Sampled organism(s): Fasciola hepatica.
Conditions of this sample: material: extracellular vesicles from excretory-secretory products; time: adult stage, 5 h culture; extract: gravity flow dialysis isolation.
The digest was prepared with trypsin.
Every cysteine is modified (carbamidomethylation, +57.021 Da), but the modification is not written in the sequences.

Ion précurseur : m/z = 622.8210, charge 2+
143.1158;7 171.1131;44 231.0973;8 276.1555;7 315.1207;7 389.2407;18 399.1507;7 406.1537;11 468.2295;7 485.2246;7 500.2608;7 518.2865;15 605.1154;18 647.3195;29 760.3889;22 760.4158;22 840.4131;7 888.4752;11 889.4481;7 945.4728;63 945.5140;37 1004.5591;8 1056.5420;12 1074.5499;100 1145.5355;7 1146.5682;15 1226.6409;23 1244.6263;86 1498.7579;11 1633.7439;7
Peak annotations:
276.1555 → y2 +EK
389.2407 → y3 +L
518.2865 → y4 +E
647.3195 → y5 +E
760.4158 → y6 +L
888.4752 → y7 +Q
945.4728 → y8 +G
1074.5499 → y9 +E
171.1131 → b2 +VA
143.1158 → a2
Assignment: VAEGQLEELEK
Conf.: 99%
Alternatives: none
Molecular formula: C53H89N13O21
Calculated mass: 1243.6296 Da
Mass error: -1.7 ppm
Share of listed intensity explained: 50%
Bond coverage: 8 of 10
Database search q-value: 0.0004
Protein's organism: Fasciola hepatica
Measured neutral mass: 1243.627 Da